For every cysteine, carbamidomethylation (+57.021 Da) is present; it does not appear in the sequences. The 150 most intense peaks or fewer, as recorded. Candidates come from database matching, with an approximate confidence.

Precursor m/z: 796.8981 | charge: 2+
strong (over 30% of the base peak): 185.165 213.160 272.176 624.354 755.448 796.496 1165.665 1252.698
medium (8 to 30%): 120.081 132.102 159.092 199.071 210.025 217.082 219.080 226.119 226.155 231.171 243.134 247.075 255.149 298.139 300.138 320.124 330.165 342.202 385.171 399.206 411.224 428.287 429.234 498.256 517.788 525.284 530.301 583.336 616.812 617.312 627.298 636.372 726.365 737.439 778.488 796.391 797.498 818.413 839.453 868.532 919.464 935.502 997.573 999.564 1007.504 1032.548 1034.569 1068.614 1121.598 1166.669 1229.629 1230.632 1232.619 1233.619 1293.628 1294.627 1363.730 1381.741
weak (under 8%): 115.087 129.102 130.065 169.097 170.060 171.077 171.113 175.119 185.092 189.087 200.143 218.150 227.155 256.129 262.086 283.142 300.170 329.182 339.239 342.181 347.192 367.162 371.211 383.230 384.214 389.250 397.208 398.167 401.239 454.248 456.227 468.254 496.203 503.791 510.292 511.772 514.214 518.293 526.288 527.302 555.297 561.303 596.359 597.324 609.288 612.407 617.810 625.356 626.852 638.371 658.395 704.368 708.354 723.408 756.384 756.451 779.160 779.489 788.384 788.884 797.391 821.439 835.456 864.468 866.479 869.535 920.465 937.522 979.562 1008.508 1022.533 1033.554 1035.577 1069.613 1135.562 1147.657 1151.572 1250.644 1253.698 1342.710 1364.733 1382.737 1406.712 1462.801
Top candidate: WLGGM[Oxidation]LTNWETIR
Estimated probability: 90%
Modifications: oxidation on M5
Monoisotopic mass: 1591.7817 Da
Precursor mass error: -0.0 ppm
Bond coverage: 8 of 12
Protein's organism: Synechocystis sp.
Neutral mass: 1591.782 Da
Peak assignments: 272.176 (a2+) | 1229.629 (y11-CH4SO+) | 1293.628 (y11+) | 919.464 (y7+) | 1294.627 (y11+ M+1) | 1230.632 (y11-CH4SO+ M+1) | 1032.548 (y8+) | 818.413 (y6+) | 159.092 (imm W) | 175.119 (y1+) | 300.170 (b2+) | 704.368 (y5+) | 920.465 (y7+ M+1) | 788.384 (precursor-NH3++) | 389.250 (y3+) | 1033.554 (y8+ M+1) | 1342.710 (y12-CH4SO+) | 1406.712 (y12+) | 788.884 (precursor-NH3++ M+1)
Likely also present: VLESPAELPKPMAVI (2+, m/z 797.45): 132.102 (y1+) | 213.160 (b2+) | 231.171 (y2+) | 342.202 (b3+) | 429.234 (b4+) | 526.288 (b5+) | 530.301 (y5+) | 597.324 (b6+) | 658.395 (y6+) | 726.365 (b7+) | 755.448 (y7+) | 839.453 (b8+) | 868.532 (y8+) | 997.573 (y9+) | 1068.614 (y10+) | 1165.665 (y11+) | 1252.698 (y12+) | 1363.730 (b13+) | 1381.741 (y13+) | 1462.801 (b14+)

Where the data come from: The biological material was derived from Synechocystis sp. PCC 6803 substr. GT-I. The peptides result from digestion with trypsin. Recorded with HCD fragmentation (instrument: Q Exactive HF).